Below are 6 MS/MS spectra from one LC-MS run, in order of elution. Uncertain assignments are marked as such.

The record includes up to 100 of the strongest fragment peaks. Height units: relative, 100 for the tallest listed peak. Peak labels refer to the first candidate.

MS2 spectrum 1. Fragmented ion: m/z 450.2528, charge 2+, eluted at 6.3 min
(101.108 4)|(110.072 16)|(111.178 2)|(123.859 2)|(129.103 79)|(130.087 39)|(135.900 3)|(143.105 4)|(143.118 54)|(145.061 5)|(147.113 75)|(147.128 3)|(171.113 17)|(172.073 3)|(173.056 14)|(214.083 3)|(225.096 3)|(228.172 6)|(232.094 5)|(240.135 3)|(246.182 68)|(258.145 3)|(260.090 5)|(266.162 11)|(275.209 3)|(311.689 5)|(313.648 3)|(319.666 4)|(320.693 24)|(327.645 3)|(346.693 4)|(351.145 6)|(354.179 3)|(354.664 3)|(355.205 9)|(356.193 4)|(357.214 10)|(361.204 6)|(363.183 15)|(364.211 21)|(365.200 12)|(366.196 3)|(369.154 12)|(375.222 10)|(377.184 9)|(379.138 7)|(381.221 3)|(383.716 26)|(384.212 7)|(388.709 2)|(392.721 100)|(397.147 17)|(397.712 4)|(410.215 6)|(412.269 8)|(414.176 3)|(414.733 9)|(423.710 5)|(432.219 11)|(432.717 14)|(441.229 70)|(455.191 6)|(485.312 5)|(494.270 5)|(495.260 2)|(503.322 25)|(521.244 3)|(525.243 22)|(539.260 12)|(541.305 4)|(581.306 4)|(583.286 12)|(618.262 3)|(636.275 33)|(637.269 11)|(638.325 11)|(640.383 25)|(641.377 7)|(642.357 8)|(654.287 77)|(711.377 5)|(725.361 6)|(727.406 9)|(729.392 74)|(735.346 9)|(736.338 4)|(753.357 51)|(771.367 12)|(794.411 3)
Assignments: [(147.113, "y1"), (275.209, "y2"), (412.269, "y3"), (541.305, "y4"), (642.357, "y5"), (729.392, "y6"), (365.200, "y6(2+)"), (414.733, "y7(2+)"), (171.113, "b2"), (258.145, "b3"), (129.103, "y1-H2O"), (130.087, "y1-NH3"), (711.377, "y6-H2O"), (356.193, "y6-H2O(2+)"), (240.135, "b3-H2O"), (143.118, "a2"), (455.191, "internal-STEH"), (101.108, "immonium K"), (110.072, "immonium H")]
Best candidate: AVSTEHKK
Probability correct: 99%
Probable second peptide in the scan: DGSHKEVK (2+, m/z 450.23): b2 173.056, y2 246.182, b3 260.090, b4 397.147, y4 503.322, b5 525.243, y5 640.383, b6 654.287, b7 753.357

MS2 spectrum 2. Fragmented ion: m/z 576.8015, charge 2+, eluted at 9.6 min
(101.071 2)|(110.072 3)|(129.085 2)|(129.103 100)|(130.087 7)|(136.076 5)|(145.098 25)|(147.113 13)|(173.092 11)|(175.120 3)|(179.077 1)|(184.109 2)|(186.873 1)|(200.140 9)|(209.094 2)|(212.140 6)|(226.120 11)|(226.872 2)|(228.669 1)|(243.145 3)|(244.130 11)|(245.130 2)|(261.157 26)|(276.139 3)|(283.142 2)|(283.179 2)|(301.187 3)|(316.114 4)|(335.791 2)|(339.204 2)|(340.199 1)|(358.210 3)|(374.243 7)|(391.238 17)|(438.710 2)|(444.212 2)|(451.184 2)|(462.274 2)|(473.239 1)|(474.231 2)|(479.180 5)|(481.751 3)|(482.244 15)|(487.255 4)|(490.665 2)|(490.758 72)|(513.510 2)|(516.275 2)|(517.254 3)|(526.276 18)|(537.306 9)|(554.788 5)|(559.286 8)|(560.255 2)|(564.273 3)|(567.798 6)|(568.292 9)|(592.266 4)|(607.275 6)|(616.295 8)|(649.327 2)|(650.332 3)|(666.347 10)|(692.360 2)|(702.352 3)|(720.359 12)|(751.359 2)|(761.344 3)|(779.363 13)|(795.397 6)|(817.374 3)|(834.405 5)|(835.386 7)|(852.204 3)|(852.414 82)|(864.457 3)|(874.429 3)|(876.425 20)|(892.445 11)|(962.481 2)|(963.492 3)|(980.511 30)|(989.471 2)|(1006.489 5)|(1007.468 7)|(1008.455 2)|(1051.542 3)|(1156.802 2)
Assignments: [(147.113, "y1"), (261.157, "y2"), (374.243, "y3"), (537.306, "y4"), (666.347, "y5"), (795.397, "y6"), (852.414, "y7"), (980.511, "y8"), (490.758, "y8(2+)"), (1051.542, "y9"), (526.276, "y9(2+)"), (173.092, "b2"), (301.187, "b3"), (358.210, "b4"), (487.255, "b5"), (244.130, "b5(2+)"), (616.295, "b6"), (779.363, "b7"), (892.445, "b8"), (1006.489, "b9"), (129.103, "y1-H2O"), (130.087, "y1-NH3"), (243.145, "y2-H2O"), (649.327, "y5-NH3"), (834.405, "y7-H2O"), (835.386, "y7-NH3"), (963.492, "y8-NH3"), (481.751, "y8-H2O(2+)"), (482.244, "y8-NH3(2+)"), (283.179, "b3-H2O"), (340.199, "b4-H2O"), (761.344, "b7-H2O"), (874.429, "b8-H2O"), (989.471, "b9-NH3"), (145.098, "a2"), (567.798, "precursor-H2O(2+)"), (568.292, "precursor-NH3(2+)"), (200.140, "internal-AK"), (316.114, "internal-GEE"), (444.212, "internal-KGEE"), (479.180, "internal-GEEY"), (136.076, "immonium Y")]
Best candidate: TAKGEEYLNK
Probability correct: 75%
Also possible: TAKGEEYINK, 25%
The sequence fits with Ile and with Leu.

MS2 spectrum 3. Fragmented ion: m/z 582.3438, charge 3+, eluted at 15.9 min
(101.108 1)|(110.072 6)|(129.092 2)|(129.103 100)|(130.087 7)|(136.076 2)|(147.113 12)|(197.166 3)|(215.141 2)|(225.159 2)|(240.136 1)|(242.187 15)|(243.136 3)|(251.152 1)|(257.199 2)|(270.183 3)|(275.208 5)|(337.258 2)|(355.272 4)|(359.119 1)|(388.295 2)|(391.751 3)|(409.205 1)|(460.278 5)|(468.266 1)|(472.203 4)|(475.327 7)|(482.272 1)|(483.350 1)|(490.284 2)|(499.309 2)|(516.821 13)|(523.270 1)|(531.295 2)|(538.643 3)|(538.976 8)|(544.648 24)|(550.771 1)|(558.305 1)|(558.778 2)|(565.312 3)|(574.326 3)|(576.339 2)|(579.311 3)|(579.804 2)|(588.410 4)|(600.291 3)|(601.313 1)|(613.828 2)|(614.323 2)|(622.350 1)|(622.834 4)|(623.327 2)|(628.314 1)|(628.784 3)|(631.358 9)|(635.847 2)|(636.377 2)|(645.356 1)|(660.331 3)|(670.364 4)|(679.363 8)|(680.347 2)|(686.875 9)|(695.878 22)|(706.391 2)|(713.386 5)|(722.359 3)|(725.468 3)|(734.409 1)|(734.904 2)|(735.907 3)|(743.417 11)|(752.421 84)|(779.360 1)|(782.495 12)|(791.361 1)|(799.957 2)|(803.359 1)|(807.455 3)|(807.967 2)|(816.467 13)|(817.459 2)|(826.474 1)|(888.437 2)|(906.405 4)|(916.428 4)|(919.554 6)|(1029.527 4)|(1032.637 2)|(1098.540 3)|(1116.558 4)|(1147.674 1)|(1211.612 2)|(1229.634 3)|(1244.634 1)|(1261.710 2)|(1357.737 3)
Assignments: [(147.113, "y1"), (275.208, "y2"), (388.295, "y3"), (475.327, "y4"), (588.410, "y5"), (725.468, "y6"), (782.495, "y7"), (391.751, "y7(2+)"), (919.554, "y8"), (460.278, "y8(2+)"), (1032.637, "y9"), (516.821, "y9(2+)"), (1147.674, "y10"), (574.326, "y10(2+)"), (1261.710, "y11"), (631.358, "y11(2+)"), (695.878, "y12(2+)"), (752.421, "y13(2+)"), (816.467, "y14(2+)"), (544.648, "y14(3+)"), (242.187, "b2"), (355.272, "b3"), (713.386, "b6"), (826.474, "b7"), (482.272, "b8(2+)"), (579.311, "b10(2+)"), (635.847, "b11(2+)"), (1357.737, "b12"), (679.363, "b12(2+)"), (735.907, "b13(2+)"), (799.957, "b14(2+)"), (129.103, "y1-H2O"), (130.087, "y1-NH3"), (257.199, "y2-H2O"), (622.350, "y11-H2O(2+)"), (686.875, "y12-H2O(2+)"), (743.417, "y13-H2O(2+)"), (807.455, "y14-H2O(2+)"), (807.967, "y14-NH3(2+)"), (225.159, "b2-NH3"), (337.258, "b3-H2O"), (670.364, "b12-H2O(2+)"), (576.339, "precursor-H2O(3+)"), (215.141, "internal-IE-CO"), (243.136, "internal-IE"), (251.152, "internal-LH"), (359.119, "internal-END"), (472.203, "internal-IEND"), (101.108, "immonium K"), (110.072, "immonium H")]
Best candidate: IKIENDLHGHISLKK
Probability correct: 99%

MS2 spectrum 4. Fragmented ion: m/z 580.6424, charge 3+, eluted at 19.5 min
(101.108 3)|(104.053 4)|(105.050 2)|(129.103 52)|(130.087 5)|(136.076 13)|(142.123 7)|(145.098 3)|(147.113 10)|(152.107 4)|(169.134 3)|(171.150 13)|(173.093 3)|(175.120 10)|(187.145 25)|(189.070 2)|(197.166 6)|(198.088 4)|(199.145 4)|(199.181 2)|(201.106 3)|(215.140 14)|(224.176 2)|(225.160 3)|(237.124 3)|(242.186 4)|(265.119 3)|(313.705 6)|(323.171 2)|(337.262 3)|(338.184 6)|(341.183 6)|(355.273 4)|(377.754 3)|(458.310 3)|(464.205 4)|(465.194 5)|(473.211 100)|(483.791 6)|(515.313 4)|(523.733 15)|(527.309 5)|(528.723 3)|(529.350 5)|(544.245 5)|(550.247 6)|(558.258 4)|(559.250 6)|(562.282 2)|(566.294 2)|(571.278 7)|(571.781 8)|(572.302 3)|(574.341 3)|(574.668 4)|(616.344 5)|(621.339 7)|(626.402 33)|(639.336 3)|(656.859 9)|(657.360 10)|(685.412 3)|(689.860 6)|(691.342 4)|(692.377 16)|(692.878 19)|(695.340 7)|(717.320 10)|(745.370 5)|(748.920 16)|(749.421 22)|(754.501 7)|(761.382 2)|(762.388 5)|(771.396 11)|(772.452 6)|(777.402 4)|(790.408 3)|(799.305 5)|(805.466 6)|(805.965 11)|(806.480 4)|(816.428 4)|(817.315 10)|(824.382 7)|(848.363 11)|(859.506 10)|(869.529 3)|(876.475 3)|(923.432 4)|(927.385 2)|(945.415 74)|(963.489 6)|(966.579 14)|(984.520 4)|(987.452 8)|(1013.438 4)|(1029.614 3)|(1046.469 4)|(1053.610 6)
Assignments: [(147.113, "y1"), (777.402, "y7"), (876.475, "y8"), (639.336, "y12(2+)"), (689.860, "y13(2+)"), (771.396, "y14(2+)"), (199.145, "b2"), (129.103, "y1-H2O"), (130.087, "y1-NH3"), (762.388, "y14-H2O(2+)"), (171.150, "a2"), (101.108, "immonium K"), (136.076, "immonium Y")]
Best candidate: VVYTGDTKVSDTDLVK
Probability correct: 90%
Probable second peptide in the scan: KLIAAGMSPDKPAALVR (3+, m/z 580.01): y1 175.120, b2 242.186, b3 355.273, y4 458.310, y5 529.350, y6 626.402, b7 685.412, y7 754.501, y8 869.529, y9 966.579, b10 984.520, y10 1053.610

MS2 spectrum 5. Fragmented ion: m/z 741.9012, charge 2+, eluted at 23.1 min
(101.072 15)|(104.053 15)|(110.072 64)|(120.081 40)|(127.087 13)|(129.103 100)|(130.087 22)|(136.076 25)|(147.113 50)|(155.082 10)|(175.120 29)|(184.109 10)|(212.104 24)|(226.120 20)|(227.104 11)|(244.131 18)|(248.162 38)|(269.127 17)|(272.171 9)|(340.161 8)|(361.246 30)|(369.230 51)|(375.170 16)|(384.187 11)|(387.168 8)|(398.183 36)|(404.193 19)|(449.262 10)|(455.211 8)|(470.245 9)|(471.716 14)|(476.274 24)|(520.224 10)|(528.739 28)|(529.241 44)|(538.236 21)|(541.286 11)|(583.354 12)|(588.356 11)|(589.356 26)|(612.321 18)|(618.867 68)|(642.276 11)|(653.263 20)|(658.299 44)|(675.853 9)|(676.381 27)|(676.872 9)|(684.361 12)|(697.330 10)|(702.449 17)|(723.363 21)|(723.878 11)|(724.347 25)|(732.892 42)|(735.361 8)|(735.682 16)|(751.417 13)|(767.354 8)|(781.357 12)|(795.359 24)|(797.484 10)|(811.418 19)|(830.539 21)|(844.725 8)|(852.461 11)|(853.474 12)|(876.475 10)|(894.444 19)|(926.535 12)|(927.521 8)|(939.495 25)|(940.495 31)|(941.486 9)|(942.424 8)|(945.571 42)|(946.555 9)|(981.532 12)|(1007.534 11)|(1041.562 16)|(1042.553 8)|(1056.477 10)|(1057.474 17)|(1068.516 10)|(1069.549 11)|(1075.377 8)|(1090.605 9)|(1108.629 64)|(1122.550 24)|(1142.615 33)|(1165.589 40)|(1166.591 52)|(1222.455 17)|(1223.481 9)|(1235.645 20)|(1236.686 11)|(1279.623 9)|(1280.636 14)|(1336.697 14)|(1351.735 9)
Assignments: [(147.113, "y1"), (248.162, "y2"), (361.246, "y3"), (476.274, "y4"), (589.356, "y5"), (702.449, "y6"), (830.539, "y7"), (945.571, "y8"), (1108.629, "y9"), (618.867, "y10(2+)"), (676.381, "y11(2+)"), (375.170, "b3"), (538.236, "b4"), (653.263, "b5"), (781.357, "b6"), (894.444, "b7"), (1007.534, "b8"), (1122.550, "b9"), (1235.645, "b10"), (1336.697, "b11"), (129.103, "y1-H2O"), (130.087, "y1-NH3"), (520.224, "b4-H2O"), (732.892, "precursor-H2O(2+)"), (104.053, "immonium M"), (136.076, "immonium Y")]
Best candidate: MDKYDKIIDLTK
Probability correct: 99%
Probable second peptide in the scan: RPDGTMHFNPESTYTLQAR (3+, m/z 741.02): y1 175.120, b6 658.299, y6 751.417, b7 795.359, y7 852.461, y8 939.495, b8 942.424, b9 1056.477, y10 1165.589

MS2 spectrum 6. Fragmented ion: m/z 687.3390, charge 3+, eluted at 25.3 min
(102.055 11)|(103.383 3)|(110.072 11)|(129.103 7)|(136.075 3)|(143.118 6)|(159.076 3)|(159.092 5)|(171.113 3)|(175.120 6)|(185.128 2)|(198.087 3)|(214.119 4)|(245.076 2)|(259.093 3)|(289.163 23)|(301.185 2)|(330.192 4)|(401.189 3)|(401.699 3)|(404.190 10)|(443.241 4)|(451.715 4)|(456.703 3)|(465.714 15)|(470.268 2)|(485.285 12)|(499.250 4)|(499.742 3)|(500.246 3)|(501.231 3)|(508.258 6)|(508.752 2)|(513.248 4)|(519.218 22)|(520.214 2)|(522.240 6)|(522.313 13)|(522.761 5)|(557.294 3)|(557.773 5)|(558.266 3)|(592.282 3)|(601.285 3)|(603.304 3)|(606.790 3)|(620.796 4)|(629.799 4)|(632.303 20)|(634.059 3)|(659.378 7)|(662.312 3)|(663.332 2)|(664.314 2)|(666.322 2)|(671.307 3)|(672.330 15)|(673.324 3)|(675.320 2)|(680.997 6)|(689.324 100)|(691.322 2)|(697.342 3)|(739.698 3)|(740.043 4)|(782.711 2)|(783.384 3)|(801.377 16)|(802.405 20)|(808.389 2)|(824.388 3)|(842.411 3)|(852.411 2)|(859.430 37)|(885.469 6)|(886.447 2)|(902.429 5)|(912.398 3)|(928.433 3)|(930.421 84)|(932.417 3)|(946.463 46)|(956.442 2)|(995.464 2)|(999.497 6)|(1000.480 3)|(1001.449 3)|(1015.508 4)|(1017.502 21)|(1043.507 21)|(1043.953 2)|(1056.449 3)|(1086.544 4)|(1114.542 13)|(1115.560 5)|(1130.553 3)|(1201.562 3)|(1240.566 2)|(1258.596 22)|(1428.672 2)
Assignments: [(175.120, "y1"), (289.163, "y2"), (404.190, "y3"), (519.218, "y4"), (632.303, "y5"), (689.324, "y6"), (802.405, "y7"), (859.430, "y8"), (946.463, "y9"), (1017.502, "y10"), (470.268, "b4"), (672.330, "b6"), (801.377, "b7"), (401.189, "b7(2+)"), (930.421, "b8"), (465.714, "b8(2+)"), (1043.507, "b9"), (1114.542, "b10"), (557.773, "b10(2+)"), (1201.562, "b11"), (601.285, "b11(2+)"), (1258.596, "b12"), (629.799, "b12(2+)"), (671.307, "y6-H2O"), (842.411, "y8-NH3"), (999.497, "y10-H2O"), (1000.480, "y10-NH3"), (500.246, "y10-H2O(2+)"), (912.398, "b8-H2O"), (456.703, "b8-H2O(2+)"), (513.248, "b9-H2O(2+)"), (592.282, "b11-H2O(2+)"), (620.796, "b12-H2O(2+)"), (902.429, "a8"), (1015.508, "a9"), (1086.544, "a10"), (143.118, "internal-GL-CO"), (159.076, "internal-AS"), (171.113, "internal-GL"), (185.128, "internal-LA"), (245.076, "internal-DE"), (259.093, "internal-EE"), (102.055, "immonium E")]
Best candidate: LREASDEELASGLGIDDNR
Probability correct: 99%

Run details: The study's record names Nitratidesulfovibrio vulgaris str. Hildenborough and Methanococcus maripaludis S2. The digesting enzyme was trypsin. For these measurements the instrument was Orbitrap Exploris 480 and fragmentation was done by HCD.